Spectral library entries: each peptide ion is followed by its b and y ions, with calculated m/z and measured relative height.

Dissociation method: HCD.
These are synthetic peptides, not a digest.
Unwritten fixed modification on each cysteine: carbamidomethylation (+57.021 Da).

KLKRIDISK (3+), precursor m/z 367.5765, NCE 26
147.113 18 y1
234.145 10 y2
242.186 2 b2
347.229 9 y3
366.224 2 y6^2
377.750 11 b6^2
430.272 36 y7^2
434.292 8 b7^2
477.808 19 b8^2
486.814 100 y8^2
731.441 5 y6

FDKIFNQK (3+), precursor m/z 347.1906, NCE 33
147.113 90 y1
195.111 7 y3^2
263.103 13 b2
275.171 22 y2
325.187 17 y5^2
389.214 42 y3
391.198 27 b3
536.283 100 y4
649.367 32 y5

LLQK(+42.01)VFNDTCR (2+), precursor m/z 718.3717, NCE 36
175.119 12 y1
227.175 14 b2
335.150 7 y2
355.234 11 b3
436.197 46 y3
525.340 10 b4
551.224 13 y4
624.408 1 b5
665.267 31 y5
812.336 100 y6
911.404 80 y7
1081.510 54 y8
1209.568 23 y9
1322.652 2 y10

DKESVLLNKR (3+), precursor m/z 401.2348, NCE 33
175.119 41 y1
209.132 4 y3^2
244.129 9 b2
265.674 9 y4^2
303.214 17 y2
322.216 15 y5^2
371.750 3 y6^2
373.172 11 b3
415.266 9 y7^2
417.257 84 y3
460.204 15 b4
479.788 10 y8^2
530.341 100 y4
543.835 1 y9^2
559.272 20 b5
643.425 43 y5
672.356 6 b6
742.493 7 y6
829.525 5 y7

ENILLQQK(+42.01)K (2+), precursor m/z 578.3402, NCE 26
147.113 10 y1
244.093 49 b2
287.171 2 y4^2
317.218 18 y2
343.713 2 y5^2
357.177 38 b3
400.255 7 y6^2
445.277 22 y3
456.797 6 y7^2
470.261 15 b4
573.336 54 y4
583.345 6 b5
686.420 100 y5
711.404 2 b6
799.504 80 y6
839.462 1 b7
912.588 21 y7
1009.568 4 b8

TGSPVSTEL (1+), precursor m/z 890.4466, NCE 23
246.108 1 b3
261.145 2 y2
343.161 3 b4
442.230 59 b5
449.224 8 y4
529.262 29 b6
630.309 34 b7
645.345 100 y6
732.377 19 y7
759.352 79 b8
789.399 2 y8

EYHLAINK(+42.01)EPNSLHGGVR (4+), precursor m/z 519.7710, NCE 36
175.119 13 y1
263.148 23 y5^2
312.839 16 y9^3
319.690 2 y6^2
331.209 5 y3
363.206 11 y7^2
388.230 61 y4
420.228 23 y8^2
430.172 47 b3
468.754 100 y9^2
506.267 6 b8^2
525.289 75 y5
533.275 2 y10^2
543.256 27 b4
614.293 52 b5
638.373 20 y6
725.405 45 y7
727.377 21 b6
839.448 35 y8
841.420 16 b7
936.501 30 y9
1065.544 2 y10

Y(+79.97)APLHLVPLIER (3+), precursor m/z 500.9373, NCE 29
175.119 9 y1
314.195 27 y5^2
315.074 3 b2
417.246 10 y3
488.801 10 y8^2
530.330 11 y4
593.869 8 y10^2
627.382 100 y5
662.270 19 b5
726.451 3 y6
775.354 40 b6
874.422 9 b7

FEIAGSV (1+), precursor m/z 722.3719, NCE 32
118.086 2 y1
205.118 9 y2
262.140 8 y3
277.118 100 b2
333.177 11 y4
390.202 47 b3
446.261 14 y5
461.239 14 b4
518.261 5 b5
605.293 6 b6

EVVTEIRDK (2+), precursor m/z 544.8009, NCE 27
147.113 14 y1
229.118 69 b2
262.140 3 y2
328.187 11 b3
381.211 20 y6^2
418.241 11 y3
429.234 6 b4
430.745 77 y7^2
480.280 14 y8^2
531.325 31 y4
660.367 29 y5
761.415 100 y6
860.484 94 y7
942.489 9 b8